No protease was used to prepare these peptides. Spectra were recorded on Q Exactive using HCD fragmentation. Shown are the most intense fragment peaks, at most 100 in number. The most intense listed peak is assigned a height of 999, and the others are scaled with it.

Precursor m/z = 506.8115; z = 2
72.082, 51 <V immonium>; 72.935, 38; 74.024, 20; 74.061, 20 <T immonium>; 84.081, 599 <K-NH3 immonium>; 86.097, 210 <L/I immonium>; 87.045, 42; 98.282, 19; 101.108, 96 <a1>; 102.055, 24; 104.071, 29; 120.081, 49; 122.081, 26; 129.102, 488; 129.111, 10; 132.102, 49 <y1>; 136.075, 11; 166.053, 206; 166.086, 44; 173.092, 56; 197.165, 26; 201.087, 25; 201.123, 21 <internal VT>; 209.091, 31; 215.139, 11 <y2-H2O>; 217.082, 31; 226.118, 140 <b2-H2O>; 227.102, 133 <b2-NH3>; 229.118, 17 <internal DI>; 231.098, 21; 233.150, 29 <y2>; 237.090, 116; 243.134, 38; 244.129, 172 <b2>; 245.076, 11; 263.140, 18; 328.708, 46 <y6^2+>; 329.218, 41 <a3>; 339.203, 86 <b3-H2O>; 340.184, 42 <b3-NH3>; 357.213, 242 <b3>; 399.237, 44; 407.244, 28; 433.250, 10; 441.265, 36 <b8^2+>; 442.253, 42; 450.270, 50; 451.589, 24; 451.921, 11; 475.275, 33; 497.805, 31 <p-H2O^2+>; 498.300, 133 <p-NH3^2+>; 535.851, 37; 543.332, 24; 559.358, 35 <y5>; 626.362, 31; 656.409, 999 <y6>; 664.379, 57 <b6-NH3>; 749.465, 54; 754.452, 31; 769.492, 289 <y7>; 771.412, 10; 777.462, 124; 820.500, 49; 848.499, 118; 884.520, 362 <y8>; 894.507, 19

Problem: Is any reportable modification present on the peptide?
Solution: No, none.

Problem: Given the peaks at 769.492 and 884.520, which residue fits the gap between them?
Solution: Subtraction gives 115.028, which matches the residue mass of aspartate (D) (115.027).

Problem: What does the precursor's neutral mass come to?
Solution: Neutral mass: 1011.608 Da; formula: (m/z − 1.00728) × 2.

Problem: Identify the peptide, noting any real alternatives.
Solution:
  KDIPARVTL | 0.99

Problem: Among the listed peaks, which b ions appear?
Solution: b2, b3 and b8.

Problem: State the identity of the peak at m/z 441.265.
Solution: The identity of the m/z 441.265 peak is b8^2+: the first 8 residues (KDIPARVT), charge 2+.

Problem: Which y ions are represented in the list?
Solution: y1, y2, y5, y6, y7 and y8.

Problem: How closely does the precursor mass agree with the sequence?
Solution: The computed m/z is 506.8111; the error is therefore +0.8 ppm.